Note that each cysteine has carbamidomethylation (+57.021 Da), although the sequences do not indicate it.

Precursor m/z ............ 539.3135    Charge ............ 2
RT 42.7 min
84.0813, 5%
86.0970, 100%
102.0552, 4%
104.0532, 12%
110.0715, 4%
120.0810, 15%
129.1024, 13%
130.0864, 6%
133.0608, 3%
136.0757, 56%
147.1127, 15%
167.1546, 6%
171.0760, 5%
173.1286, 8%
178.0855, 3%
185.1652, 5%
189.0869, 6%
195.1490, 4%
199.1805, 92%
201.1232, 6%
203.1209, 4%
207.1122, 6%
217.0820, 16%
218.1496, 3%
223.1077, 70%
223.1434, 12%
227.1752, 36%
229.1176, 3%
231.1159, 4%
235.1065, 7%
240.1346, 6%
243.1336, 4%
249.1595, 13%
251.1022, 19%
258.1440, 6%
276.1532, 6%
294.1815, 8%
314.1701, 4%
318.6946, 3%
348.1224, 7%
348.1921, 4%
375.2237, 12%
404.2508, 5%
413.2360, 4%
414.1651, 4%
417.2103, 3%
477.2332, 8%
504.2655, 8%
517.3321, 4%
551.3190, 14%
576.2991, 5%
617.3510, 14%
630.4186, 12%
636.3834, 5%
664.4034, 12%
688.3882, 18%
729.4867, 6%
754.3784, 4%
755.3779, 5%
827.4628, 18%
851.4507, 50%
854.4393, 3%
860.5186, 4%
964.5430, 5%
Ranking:
  LLYALEVEK 0.99
Taxon: Psylliodes chrysocephalus | Stretches of unproven order: none
Fragment annotation:
84.0813  imm(K-NH3)
86.0970  imm(L/I)
102.0552  imm(E)
129.1024  y1-H2O
130.0864  y1-NH3
136.0757  imm(Y)
147.1127  y1
199.1805  a2
201.1232  internal EV-CO
207.1122  internal YA-CO
227.1752  b2
229.1176  internal EV
235.1065  internal YA
243.1336  internal LE
258.1440  y2-H2O
276.1532  y2
314.1701  internal ALE
348.1921  internal LYA
375.2237  y3
413.2360  internal ALEV
477.2332  internal YALE
504.2655  y4
617.3510  y5
688.3882  y6
851.4507  y7
964.5430  y8

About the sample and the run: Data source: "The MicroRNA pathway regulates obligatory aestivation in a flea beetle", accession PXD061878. Biological source: Psylliodes chrysocephalus. Recorded for this sample: material: whole body, adult females (pool of 4). For digestion, trypsin was used. Measured on Q Exactive (HCD).